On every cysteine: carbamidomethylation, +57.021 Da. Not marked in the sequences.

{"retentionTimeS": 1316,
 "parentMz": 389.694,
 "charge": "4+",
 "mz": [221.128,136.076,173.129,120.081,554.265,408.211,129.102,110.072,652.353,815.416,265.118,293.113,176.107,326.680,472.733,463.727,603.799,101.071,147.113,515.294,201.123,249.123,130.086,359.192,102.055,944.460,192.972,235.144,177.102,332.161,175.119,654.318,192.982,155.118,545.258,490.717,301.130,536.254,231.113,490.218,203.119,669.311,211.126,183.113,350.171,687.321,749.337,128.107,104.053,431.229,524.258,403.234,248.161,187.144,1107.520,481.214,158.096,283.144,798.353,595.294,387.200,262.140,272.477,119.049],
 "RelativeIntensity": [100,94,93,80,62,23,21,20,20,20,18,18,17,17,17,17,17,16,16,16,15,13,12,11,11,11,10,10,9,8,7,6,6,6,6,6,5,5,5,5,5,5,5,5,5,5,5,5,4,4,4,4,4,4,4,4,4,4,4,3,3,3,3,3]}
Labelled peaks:
imm(E): 102.055
imm(H): 110.072
imm(F): 120.081
y1-H2O: 129.102
y1-NH3: 130.086
imm(Y): 136.076
y1: 147.113
internal-TV-CO: 173.129
internal-TV-H2O: 183.113
internal-TV: 201.123
a2: 221.128
b2-H2O: 231.113
b2: 249.123
y2: 262.140
internal-YE-CO: 265.118
y6+++: 272.477
internal-YE: 293.113
internal-YH: 301.130
y5++: 326.680
b3-H2O: 332.161
b3: 350.171
y3: 359.192
y6++: 408.211
b4-H2O: 431.229
y7-H2O++: 463.727
y7++: 472.733
y4: 515.294
y8-H2O++: 545.258
y8++: 554.265
y9++: 603.799
y5: 652.353
y10++: 654.318
y6: 815.416
y7: 944.460
y8: 1107.520
Possible identities: {"TFTVYEYHRPDK": 0.99}
Chemical formula: C72H102N18O21
Explained intensity: 82%
Source protein: Complement C5 (C5, P01031)
Protein positions: 1492-1503
Species: Homo sapiens
Order not shown by the fragments: T1-F2

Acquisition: The sample derives from Homo sapiens. Experimental condition: material: blood plasma. Fragmentation | HCD.